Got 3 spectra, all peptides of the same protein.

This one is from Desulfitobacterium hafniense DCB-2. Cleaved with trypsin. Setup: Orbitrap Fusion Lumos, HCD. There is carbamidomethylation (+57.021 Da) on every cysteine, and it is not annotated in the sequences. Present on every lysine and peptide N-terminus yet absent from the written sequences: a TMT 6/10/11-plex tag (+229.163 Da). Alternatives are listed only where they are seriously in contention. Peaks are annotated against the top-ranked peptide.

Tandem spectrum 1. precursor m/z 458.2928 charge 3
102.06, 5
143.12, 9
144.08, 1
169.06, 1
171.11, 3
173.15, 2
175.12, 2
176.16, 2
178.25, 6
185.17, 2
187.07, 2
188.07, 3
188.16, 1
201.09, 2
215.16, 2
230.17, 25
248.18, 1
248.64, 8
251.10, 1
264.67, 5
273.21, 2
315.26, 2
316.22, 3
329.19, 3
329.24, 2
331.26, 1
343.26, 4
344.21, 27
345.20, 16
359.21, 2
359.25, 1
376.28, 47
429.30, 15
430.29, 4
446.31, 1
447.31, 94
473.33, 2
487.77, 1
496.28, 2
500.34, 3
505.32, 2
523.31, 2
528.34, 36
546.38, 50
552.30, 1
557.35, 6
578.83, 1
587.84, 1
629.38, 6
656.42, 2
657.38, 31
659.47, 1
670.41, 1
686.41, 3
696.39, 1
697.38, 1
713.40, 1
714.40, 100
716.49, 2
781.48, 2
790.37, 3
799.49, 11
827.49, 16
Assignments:
E immonium	102.06
int(GI-CO)	143.12
int(EG-H2O)	169.06
int(GI)	171.11
int(EG)	187.07
int(AE)	201.09
cleaved tag	230.17
a1	316.22
b1	344.21
y1-NH3	359.25
y1	376.28
a2	429.30
y2-NH3	430.29
y2	447.31
a3	500.34
b3	528.34
y3	546.38
a4	629.38
b4	657.38
y4	659.47
a5	686.41
b5-H2O	696.39
b5-NH3	697.38
b5	714.40
y5	716.49
a6	799.49
b6	827.49
Sequence: NIAEGIVAK
Certainty: 99%

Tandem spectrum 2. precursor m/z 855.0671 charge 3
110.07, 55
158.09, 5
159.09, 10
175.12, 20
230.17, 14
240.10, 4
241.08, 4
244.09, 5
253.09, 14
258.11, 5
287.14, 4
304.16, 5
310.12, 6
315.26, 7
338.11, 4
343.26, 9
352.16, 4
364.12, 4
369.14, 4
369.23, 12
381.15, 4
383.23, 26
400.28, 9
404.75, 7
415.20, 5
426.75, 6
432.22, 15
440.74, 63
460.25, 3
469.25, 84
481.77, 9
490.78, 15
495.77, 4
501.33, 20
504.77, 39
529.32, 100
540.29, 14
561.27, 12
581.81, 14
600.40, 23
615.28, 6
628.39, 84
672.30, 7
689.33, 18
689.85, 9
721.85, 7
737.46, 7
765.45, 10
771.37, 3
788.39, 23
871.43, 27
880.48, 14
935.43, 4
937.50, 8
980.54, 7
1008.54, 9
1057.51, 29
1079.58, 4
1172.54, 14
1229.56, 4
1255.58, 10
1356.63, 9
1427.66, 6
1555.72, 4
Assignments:
H immonium	110.07
y1-NH3	158.09
W immonium	159.09
y1	175.12
cleaved tag	230.17
int(QE-H2O)	240.10
int(DGA)	244.09
int(HD)	253.09
int(QE)	258.11
y2-NH3	287.14
y2	304.16
int(HDG)	310.12
a1	315.26
b1	343.26
int(VHD)	352.16
int(TM(+15.99)D)	364.12
int(HDGA)	381.15
b5^2+	383.23
b2	400.28
y3-NH3	415.20
y3	432.22
b6^2+	440.74
b7-H2O^2+	460.25
b7^2+	469.25
b8-H2O^2+	495.77
a3	501.33
b8^2+	504.77
b3	529.32
b9^2+	540.29
y4	561.27
b10-H2O^2+	581.81
a4	600.40
b4	628.39
y5-NH3	672.30
y5	689.33
b12^2+	721.85
a5	737.46
b5	765.45
y6-NH3	771.37
y6	788.39
y7-CH4SO	871.43
b6	880.48
y7	935.43
b7	937.50
a8	980.54
b8	1008.54
y8-CH4SO	1057.51
b9	1079.58
y9-CH4SO	1172.54
Sequence: IGEVHDGAATM(+15.99)DWM(+15.99)VQEQER
Certainty: 99%

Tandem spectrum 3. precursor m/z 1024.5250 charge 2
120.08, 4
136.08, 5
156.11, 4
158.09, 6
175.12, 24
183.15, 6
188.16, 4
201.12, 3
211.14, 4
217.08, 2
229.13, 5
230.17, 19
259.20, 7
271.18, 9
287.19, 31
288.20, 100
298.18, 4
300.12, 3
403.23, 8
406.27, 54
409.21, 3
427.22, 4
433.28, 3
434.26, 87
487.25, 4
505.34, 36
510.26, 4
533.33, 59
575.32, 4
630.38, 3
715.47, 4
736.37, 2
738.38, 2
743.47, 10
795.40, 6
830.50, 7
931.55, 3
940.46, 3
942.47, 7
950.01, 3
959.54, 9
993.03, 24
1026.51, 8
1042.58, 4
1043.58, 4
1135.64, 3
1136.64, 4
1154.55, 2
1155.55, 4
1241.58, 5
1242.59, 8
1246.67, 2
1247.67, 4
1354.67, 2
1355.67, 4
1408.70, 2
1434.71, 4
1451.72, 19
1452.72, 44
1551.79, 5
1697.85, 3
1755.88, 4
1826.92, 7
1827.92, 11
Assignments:
F immonium	120.08
Y immonium	136.08
y1-NH3	158.09
y1	175.12
int(PL-CO)	183.15
int(LS)	201.12
int(PL)	211.14
int(SE)	217.08
cleaved tag	230.17
a1	259.20
y2-NH3	271.18
b1	287.19
y2	288.20
int(PLS)	298.18
y3	403.23
a2	406.27
int(PLSE)	427.22
b2	434.26
y4-NH3	487.25
a3	505.34
b3	533.33
y5	575.32
b4	630.38
a5	715.47
y6	738.38
b5	743.47
y7	795.40
b6	830.50
a7	931.55
y8	942.47
b7	959.54
b8-CH4SO	1042.58
b8-CH4SO isotope	1043.58
y10-CH4SO	1154.55
y11-CH4SO	1241.58
y11-CH4SO isotope	1242.59
b10-CH4SO	1246.67
y12-CH4SO	1354.67
y12-CH4SO isotope	1355.67
y13-CH4SO	1451.72
y15-CH4SO	1697.85
Sequence: GFVPLSEM(+15.99)FGYATDLR
Certainty: 99%

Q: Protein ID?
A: Elongation factor G (fusA, B8G1W3).

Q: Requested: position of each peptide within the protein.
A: IGEVHDGAATMDWMVQEQER (40-59), GFVPLSEMFGYATDLR (643-658), NIAEGIVAK (680-688).

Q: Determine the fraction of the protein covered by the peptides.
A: Covered: 45 of 692 residues = 7%.